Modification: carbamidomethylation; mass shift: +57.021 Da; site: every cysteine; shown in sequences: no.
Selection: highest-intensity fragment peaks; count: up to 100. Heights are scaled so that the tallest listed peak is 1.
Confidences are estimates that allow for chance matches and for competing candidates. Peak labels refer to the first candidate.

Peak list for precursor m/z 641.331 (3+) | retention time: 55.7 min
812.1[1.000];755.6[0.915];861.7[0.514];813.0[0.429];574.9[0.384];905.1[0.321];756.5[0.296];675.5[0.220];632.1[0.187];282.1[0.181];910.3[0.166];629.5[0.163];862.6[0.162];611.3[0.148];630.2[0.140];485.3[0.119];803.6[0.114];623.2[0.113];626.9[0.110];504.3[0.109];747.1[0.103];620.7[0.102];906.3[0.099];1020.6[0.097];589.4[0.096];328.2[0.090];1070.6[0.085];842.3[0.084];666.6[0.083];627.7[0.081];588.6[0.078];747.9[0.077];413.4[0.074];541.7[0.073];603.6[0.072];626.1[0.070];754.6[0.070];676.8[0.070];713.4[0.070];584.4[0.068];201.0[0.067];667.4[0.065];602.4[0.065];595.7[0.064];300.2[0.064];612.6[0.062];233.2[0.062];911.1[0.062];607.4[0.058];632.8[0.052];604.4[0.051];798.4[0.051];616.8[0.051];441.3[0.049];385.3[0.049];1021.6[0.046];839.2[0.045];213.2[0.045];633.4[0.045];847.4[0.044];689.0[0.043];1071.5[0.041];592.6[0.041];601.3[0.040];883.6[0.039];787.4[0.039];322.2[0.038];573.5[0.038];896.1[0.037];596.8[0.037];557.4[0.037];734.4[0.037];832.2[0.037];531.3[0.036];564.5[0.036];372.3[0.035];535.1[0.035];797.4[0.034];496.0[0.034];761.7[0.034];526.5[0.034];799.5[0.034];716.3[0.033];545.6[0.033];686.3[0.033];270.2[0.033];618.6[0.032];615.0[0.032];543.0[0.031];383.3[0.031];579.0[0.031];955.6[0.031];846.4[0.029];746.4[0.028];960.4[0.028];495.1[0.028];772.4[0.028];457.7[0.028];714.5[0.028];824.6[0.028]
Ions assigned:
630.2  y5
611.3  y9^2
675.5  y10^2
755.6  y11^2
812.1  y12^2
861.7  y13^2
574.9  y13^3
905.1  y14^2
300.2  b3
413.4  b4
282.1  b3-H2O
Possible peptides:
1) LSVLCQCFFHTQLLR (prob. 99%)
Elemental formula: C86H136N24O22S2 | Backbone bonds with an ion: 7 of 14 | Species: Trypanosoma brucei | Precursor neutral mass: 1920.971 Da

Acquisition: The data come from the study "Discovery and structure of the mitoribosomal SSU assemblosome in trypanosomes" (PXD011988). Sample organism: Trypanosoma brucei brucei TREU927. Enzymatic digestion was performed using trypsin. The instrument was LTQ Orbitrap Elite. The fragment scans are low resolution (about ±0.5 m/z).